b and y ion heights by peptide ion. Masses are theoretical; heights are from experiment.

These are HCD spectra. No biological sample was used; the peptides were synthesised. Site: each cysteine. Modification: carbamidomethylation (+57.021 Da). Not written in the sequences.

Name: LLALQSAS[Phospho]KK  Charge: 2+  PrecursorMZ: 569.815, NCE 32
[
147.113,12 y1;
227.175,100 b2;
275.208,8 y2;
298.213,62 b3;
411.297,5 b4;
421.213,2 y7(2+);
456.731,5 y8(2+);
513.273,2 y9(2+);
539.355,2 b5;
600.275,12 y5;
728.334,4 y6;
841.418,16 y7;
912.455,41 y8;
1025.539,3 y9
]

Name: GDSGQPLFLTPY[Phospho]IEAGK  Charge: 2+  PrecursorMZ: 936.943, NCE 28
[
147.113,7 y1;
204.134,5 y2;
275.171,6 y3;
317.109,6 b4;
445.168,17 b5;
542.221,6 b6;
655.305,18 b7;
714.862,33 y12(2+);
802.373,10 b8;
857.380,100 y7;
915.457,9 b9;
958.428,85 y8;
1071.512,44 y9;
1218.581,58 y10;
1428.717,95 y12
]

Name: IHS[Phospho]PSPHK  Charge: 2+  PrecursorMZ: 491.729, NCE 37
[
147.113,62 y1;
251.150,100 b2;
284.172,22 y2;
381.224,72 y3;
418.149,10 b3;
435.187,27 y7(2+);
468.257,15 y4;
565.309,45 y5
]

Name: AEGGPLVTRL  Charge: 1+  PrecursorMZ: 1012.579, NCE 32
[
288.203,4 y2;
315.130,9 b4;
389.251,9 y3;
488.319,7 y4;
525.267,24 b6;
624.335,16 b7;
698.456,7 y6;
725.383,7 b8;
755.477,4 y7;
812.499,100 y8;
881.484,18 b9;
941.541,4 y9
]

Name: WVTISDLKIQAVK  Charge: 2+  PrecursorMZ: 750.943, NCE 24
[
147.113,19 y1;
246.181,6 y2;
286.155,36 b2;
317.218,7 y3;
387.203,24 b3;
445.277,6 y4;
500.287,3 b4;
501.303,3 y9(2+);
557.845,3 y10(2+);
558.361,9 y5;
608.369,100 y11(2+);
628.356,3 b11(2+);
657.903,12 y12(2+);
686.456,7 y6;
702.346,6 b6;
799.540,9 y7;
914.567,13 y8;
943.525,2 b8;
1001.599,55 y9;
1056.609,3 b9;
1114.683,21 y10;
1184.667,3 b10;
1215.731,69 y11;
1255.704,3 b11;
1354.773,8 b12
]

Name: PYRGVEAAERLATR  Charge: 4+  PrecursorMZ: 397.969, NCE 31
[
175.119,4 y1;
237.627,2 b4(2+);
276.167,1 y2;
287.161,2 b5(2+);
308.698,4 y5(2+);
347.204,4 y3;
351.682,3 b6(2+);
373.219,3 y6(2+);
387.201,1 b7(2+);
408.738,10 y7(2+);
443.585,8 y12(3+);
444.257,24 y8(2+);
460.288,4 y4;
474.246,1 b4;
497.939,100 y13(3+);
508.778,13 y9(2+);
573.314,2 b5;
586.823,5 y11(2+)
]

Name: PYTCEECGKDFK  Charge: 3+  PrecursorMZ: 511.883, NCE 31
[
147.113,72 y1;
261.123,51 b2;
294.181,83 y2;
297.666,4 y5(2+);
362.171,17 b3;
377.681,13 y6(2+);
409.208,26 y3;
442.203,5 y7(2+);
506.724,4 y8(2+);
522.202,22 b4;
537.303,7 y4;
586.739,42 y9(2+);
594.325,43 y5;
620.734,32 b10(2+);
637.263,100 y10(2+);
651.244,18 b5;
718.795,66 y11(2+);
754.355,42 y6;
780.287,11 b6;
883.398,21 y7;
940.318,2 b7;
1012.440,29 y8;
1172.471,19 y9;
1273.519,3 y10
]

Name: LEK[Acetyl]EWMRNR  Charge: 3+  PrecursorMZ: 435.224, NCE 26
[
175.119,3 y1;
243.134,6 b2;
288.655,1 y4(2+);
381.695,6 y5(2+);
446.216,11 y6(2+);
531.269,80 y7(2+);
595.790,100 y8(2+)
]

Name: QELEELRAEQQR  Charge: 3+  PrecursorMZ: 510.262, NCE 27
[
175.119,2 y1;
258.108,5 b2;
394.212,12 y6(2+);
431.236,5 y3;
450.754,45 y7(2+);
485.254,1 b8(2+);
515.275,75 y8(2+);
560.279,2 y4;
579.797,100 y9(2+);
631.316,4 y5;
636.339,84 y10(2+);
700.860,17 y11(2+)
]

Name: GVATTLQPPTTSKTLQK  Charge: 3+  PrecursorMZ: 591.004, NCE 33
[
147.113,5 y1;
157.097,35 b2;
228.134,13 b3;
329.182,4 b4;
388.255,1 y3;
403.243,1 y7(2+);
453.766,1 y8(2+);
489.303,3 y4;
502.293,14 y9(2+);
543.314,1 b6;
550.819,100 y10(2+);
614.848,3 y11(2+);
617.398,2 y5;
671.372,2 b7;
704.430,6 y6;
721.914,2 y13(2+);
772.438,3 y14(2+);
805.478,6 y7;
807.957,2 y15(2+);
857.491,2 y16(2+);
906.525,4 y8;
1003.578,19 y9;
1100.631,68 y10;
1228.690,1 y11
]

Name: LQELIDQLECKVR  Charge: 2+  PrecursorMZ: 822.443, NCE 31
[
175.119,16 y1;
242.150,71 b2;
274.187,9 y2;
371.193,84 b3;
402.282,5 y3;
466.753,4 y7(2+);
484.277,38 b4;
524.266,5 y8(2+);
562.313,21 y4;
580.808,7 y9(2+);
597.361,7 b5;
637.350,16 y10(2+);
691.356,23 y5;
701.872,30 y11(2+);
712.388,7 b6;
765.901,12 y12(2+);
804.440,25 y6;
840.446,4 b7;
932.498,41 y7;
953.530,2 b8;
1047.525,100 y8;
1160.609,61 y9;
1273.693,30 y10;
1402.736,45 y11;
1469.767,4 b12
]

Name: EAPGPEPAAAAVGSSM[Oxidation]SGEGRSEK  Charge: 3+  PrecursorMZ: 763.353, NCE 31
[
147.113,4 y1;
201.087,5 b2;
353.180,13 y6(2+);
355.161,1 b4;
363.187,2 y3;
381.691,6 y7(2+);
425.207,2 y8(2+);
452.214,2 b5;
498.724,3 y9(2+);
542.240,3 y10(2+);
576.310,8 y5;
585.756,3 y11(2+);
614.267,8 y12(2+);
663.801,5 y13(2+);
699.320,6 y14(2+);
705.353,2 y6;
734.838,6 y15(2+);
762.374,20 y7;
770.357,9 y16(2+);
805.876,5 y17(2+);
849.406,12 y8;
854.402,100 y18(2+);
918.923,6 y19(2+);
967.450,14 y20(2+);
995.960,24 y21(2+);
996.441,28 y9;
1044.487,13 y22(2+);
1083.474,4 y10;
1170.505,3 y11;
1227.527,17 y12;
1326.595,5 y13;
1397.633,4 y14;
1468.670,2 y15
]

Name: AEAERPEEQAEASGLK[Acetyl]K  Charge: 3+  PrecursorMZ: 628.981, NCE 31
[
147.113,5 y1;
201.087,48 b2;
272.124,7 b3;
287.682,3 y5(2+);
317.218,21 y2;
430.302,4 y3;
456.707,5 b8(2+);
487.324,16 y4;
520.736,20 b9(2+);
556.254,12 b10(2+);
557.268,10 b5;
574.356,32 y5;
620.776,5 b11(2+);
645.393,45 y6;
656.294,2 b12(2+);
664.838,2 y12(2+);
742.889,6 y13(2+);
774.436,28 y7;
783.363,7 b7;
807.410,11 y14(2+);
842.929,100 y15(2+);
845.473,23 y8;
907.450,9 y16(2+);
912.406,23 b8;
973.531,2 y9;
1040.464,19 b9;
1111.501,11 b10;
1240.544,3 b11;
1328.669,2 y12
]

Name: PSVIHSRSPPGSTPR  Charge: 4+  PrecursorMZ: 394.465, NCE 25
[
136.589,6 y2(2+);
175.119,22 y1;
185.092,8 b2;
187.113,9 y3(2+);
230.629,3 y4(2+);
259.817,1 b7(3+);
267.655,12 b5(2+);
272.172,89 y2;
284.160,14 b3;
288.828,24 b8(3+);
307.666,2 y6(2+);
311.171,22 b6(2+);
321.179,41 b9(3+);
353.530,2 b10(3+);
356.193,13 y7(2+);
372.537,40 b11(3+);
373.219,30 y3;
389.222,11 b7(2+);
393.539,15 y11(3+);
397.245,10 b4;
401.547,12 b12(3+);
431.234,18 y12(3+);
432.738,23 b8(2+);
460.251,53 y4;
464.257,8 y13(3+);
477.759,3 y9(2+);
481.264,35 b9(2+);
493.267,61 y14(3+);
517.273,100 y5;
521.275,52 y10(2+);
534.303,2 b5;
558.301,52 b11(2+);
589.805,28 y11(2+);
601.817,27 b12(2+);
614.326,32 y6;
646.347,17 y12(2+)
]